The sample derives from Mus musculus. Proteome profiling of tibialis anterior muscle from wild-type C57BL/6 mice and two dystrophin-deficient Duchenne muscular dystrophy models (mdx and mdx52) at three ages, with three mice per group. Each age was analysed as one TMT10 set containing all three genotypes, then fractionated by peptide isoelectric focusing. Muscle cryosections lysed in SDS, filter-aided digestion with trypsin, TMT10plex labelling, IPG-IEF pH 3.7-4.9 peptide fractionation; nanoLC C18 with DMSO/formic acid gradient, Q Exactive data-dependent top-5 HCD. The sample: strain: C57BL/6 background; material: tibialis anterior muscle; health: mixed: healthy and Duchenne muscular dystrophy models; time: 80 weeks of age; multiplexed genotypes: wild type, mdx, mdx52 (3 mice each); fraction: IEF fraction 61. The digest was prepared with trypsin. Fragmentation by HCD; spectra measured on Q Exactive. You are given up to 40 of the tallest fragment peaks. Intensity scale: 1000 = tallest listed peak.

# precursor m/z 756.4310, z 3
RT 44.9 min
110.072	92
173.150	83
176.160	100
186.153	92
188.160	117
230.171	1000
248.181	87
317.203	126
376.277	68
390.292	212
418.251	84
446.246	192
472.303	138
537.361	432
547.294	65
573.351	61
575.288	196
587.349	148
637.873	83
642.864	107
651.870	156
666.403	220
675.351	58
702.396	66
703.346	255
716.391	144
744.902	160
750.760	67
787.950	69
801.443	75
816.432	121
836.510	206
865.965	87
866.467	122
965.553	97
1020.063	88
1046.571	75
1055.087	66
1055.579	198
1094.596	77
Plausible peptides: unassigned
Observed mass: 2266.271 Da